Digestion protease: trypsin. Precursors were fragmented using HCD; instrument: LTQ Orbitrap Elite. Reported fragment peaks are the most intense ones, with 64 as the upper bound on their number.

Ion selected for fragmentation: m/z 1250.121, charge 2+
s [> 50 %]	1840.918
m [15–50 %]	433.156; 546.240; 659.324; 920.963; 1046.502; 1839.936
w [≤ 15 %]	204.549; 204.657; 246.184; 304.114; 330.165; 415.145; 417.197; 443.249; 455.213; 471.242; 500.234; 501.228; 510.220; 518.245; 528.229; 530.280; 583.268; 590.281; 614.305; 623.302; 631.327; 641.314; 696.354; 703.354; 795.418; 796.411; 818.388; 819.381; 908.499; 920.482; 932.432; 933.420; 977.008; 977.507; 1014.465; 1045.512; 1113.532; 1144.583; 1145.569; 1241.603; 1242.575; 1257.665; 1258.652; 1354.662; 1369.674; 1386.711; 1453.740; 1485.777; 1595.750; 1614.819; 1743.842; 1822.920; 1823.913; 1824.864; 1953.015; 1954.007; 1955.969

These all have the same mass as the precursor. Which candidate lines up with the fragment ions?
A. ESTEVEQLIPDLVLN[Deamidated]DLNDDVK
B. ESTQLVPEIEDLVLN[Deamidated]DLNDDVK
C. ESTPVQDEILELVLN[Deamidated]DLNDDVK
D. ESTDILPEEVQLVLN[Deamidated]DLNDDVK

It is D, ESTDILPEEVQLVLN[Deamidated]DLNDDVK. Matched b and y ions: 14 for A, 11 for B, 11 for C and 23 for D.

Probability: 95%
Peak assignments:
246.184: y2
304.114: int(STD)
330.165: int(TDI)
415.145: b4-H2O
417.197: int(STDI)
433.156: b4
443.249: int(TDIL)
455.213: int(PEEV)
518.245: a5
528.229: b5-H2O
546.240: b5
590.281: y5
631.327: a6
641.314: b6-H2O
659.324: b6
696.354: int(PEEVQL)
703.354: y6
818.388: y7
920.963: y16 2+
933.420: y8
977.507: y17 2+
1014.465: b9
1046.502: y9
1113.532: b10
1145.569: y10
1241.603: b11
1258.652: y11
1354.662: b12
1369.674: y12-NH3
1386.711: y12
1453.740: b13
1485.777: y13
1614.819: y14
1822.920: y16-H2O
1823.913: y16-NH3
1840.918: y16
1954.007: y17